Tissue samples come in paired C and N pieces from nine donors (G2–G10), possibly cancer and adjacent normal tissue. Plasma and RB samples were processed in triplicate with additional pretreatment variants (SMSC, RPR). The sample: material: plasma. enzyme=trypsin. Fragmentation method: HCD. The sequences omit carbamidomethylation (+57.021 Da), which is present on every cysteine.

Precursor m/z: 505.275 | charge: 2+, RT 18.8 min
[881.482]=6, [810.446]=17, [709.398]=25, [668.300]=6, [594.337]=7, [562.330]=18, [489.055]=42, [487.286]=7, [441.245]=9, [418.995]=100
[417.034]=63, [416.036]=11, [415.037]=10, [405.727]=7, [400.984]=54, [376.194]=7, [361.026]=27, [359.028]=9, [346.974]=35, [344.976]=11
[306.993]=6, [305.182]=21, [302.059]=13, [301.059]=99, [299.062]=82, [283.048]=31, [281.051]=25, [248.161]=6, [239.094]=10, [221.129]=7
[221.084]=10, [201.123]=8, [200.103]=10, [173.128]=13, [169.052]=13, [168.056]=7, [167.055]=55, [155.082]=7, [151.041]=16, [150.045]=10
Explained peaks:
- y3, 305.182
- y5, 562.330
- y6, 709.398
- y7, 810.446
- y7++, 405.727
- y8, 881.482
- y8++, 441.245
- b3, 200.103
Candidate: GAATFTRTGK
Certainty: fairly confident, 90%
Lower-ranked matches: none in contention
PTMs: none
Molecular formula: C43H72N14O14
Explained intensity: 12%
Bonds covered: 5 of 9
Neutral mass: 1008.535 Da
Specificity: one end was not made by the enzyme
Order not fixed by the main ion series: G1-A2, T6-R7, T8-K10